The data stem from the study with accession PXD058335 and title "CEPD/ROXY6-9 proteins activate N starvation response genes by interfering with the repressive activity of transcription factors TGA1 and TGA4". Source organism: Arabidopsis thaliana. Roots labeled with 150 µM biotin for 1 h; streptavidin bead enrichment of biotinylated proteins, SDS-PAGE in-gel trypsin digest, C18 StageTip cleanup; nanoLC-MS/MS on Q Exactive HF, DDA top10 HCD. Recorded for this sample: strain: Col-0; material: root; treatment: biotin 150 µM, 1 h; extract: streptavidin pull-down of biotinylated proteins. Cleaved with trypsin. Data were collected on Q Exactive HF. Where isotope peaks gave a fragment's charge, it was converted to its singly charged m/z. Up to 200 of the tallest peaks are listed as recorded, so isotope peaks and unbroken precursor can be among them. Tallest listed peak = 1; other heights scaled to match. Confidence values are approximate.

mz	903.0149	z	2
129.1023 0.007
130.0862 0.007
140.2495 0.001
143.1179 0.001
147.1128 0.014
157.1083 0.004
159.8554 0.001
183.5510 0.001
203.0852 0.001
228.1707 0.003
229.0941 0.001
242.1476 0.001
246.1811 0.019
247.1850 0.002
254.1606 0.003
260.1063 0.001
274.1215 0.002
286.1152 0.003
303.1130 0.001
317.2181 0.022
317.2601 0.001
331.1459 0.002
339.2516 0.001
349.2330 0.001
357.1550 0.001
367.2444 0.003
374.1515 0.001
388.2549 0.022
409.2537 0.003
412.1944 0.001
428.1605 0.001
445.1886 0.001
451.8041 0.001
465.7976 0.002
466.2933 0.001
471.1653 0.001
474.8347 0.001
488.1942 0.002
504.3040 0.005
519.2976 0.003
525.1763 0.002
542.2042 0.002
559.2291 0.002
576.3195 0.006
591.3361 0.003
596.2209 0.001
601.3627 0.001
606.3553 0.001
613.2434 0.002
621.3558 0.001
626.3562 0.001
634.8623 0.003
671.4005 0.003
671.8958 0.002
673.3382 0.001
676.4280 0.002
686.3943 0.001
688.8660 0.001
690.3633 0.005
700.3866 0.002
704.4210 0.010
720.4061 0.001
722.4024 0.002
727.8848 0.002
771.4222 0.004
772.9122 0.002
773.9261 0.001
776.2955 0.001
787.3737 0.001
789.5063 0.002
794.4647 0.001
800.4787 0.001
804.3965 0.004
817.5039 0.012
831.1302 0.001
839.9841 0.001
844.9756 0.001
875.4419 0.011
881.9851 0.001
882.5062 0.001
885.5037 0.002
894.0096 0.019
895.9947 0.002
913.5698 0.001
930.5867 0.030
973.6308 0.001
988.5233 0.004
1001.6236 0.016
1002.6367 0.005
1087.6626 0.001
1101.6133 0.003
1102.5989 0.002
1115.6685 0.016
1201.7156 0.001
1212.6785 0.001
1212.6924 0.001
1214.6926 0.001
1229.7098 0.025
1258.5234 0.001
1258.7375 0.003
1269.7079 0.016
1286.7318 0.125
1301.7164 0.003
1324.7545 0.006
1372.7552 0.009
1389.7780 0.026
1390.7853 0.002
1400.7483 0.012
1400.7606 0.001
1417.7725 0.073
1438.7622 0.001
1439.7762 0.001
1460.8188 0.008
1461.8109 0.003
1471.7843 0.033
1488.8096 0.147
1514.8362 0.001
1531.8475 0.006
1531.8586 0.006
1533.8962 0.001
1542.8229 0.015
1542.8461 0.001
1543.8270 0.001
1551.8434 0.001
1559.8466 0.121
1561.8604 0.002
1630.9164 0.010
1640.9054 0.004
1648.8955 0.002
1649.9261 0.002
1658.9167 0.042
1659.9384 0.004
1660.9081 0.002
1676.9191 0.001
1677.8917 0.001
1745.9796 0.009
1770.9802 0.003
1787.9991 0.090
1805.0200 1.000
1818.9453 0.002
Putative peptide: RPIHSILIANNGMAAVK, probability 99%
PTMs: none
Bonds covered: 15 of 16
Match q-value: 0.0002
Labelled peaks: 129.10 = y1-H2O, 130.09 = y1-NH3, 147.11 = y1, 203.09 = internal MA, 228.17 = y2-H2O, 229.09 = internal NN, 242.15 = internal AAV, 246.18 = y2, 247.19 = y2 iso1, 254.16 = b2, 260.11 = internal GMA, 274.12 = internal MAA, 286.12 = internal NNG, 303.11 = internal NGM, 317.22 = y3, 331.15 = internal GMAA, 339.25 = a3, 349.23 = b3-H2O, 367.24 = b3, 374.15 = internal NGMA, 388.25 = y4, 465.80 = b8++, 504.30 = b4, 519.30 = y5, 576.32 = y6, 591.34 = b5, 606.36 = b11-H2O++, 634.86 = b12-H2O++, 673.34 = y7-NH3, 676.43 = a6, 690.36 = y7, 700.39 = b13-H2O++, 704.42 = b6, 771.42 = b15-H2O++, 787.37 = y8-NH3, 789.51 = a7, 800.48 = b7-NH3, 804.40 = y8, 817.50 = b7, 875.44 = y9, 894.01 = precursor-H2O++, 913.57 = b8-NH3, 930.59 = b8, 973.63 = a9, 988.52 = y10, 1001.62 = b9, 1101.61 = y11, 1115.67 = b10, 1201.72 = a11, 1212.68 = b11-NH3, 1214.69 = y12, 1229.71 = b11, 1258.74 = a12, 1269.71 = b12-NH3, 1286.73 = b12, 1301.72 = y13, 1389.78 = a13, 1390.79 = a13 iso1, 1400.75 = b13-NH3, 1417.77 = b13, 1460.82 = a14, 1461.81 = a14 iso1, 1471.78 = b14-NH3, 1488.81 = b14, 1531.85 = a15, 1542.82 = b15-NH3, 1543.83 = b15-NH3 iso1, 1559.85 = b15, 1630.92 = y16-H2O, 1640.91 = b16-H2O, 1658.92 = b16, 1805.02 = precursor